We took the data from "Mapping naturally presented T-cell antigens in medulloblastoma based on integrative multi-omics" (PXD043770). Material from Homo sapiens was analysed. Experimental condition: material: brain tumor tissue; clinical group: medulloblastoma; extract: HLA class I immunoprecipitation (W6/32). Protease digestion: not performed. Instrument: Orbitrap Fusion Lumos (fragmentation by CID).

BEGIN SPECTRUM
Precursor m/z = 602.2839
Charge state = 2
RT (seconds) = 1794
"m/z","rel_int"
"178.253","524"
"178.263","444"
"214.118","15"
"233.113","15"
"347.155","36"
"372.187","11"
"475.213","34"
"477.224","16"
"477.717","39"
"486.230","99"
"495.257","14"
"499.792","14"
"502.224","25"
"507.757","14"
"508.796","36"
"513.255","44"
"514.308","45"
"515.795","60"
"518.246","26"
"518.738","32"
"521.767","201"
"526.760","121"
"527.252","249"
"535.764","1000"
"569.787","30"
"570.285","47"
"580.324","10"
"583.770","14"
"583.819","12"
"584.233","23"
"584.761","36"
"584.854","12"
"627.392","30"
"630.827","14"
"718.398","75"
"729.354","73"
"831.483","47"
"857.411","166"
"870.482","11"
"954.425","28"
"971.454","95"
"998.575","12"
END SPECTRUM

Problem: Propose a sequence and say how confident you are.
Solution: DETRNLQNVD - secure

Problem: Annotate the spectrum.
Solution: b9++ (535.764), b9-NH3++ (527.252), b7 (857.411), b9-H2O++ (526.760), b8++ (486.230), b8 (971.454), b6 (729.354), y5-H2O (570.285), b8-NH3++ (477.717), y3 (347.155), y4 (475.213), b8-NH3 (954.425), b4 (502.224), b8-H2O++ (477.224), internal-NV (214.118), y2 (233.113)
Further peaks fit a co-eluting peptide: TAAQITQRKW (2+, m/z 601.84): b4 (372.187), y5 (718.398), y6 (831.483), b8 (870.482), b9 (998.575)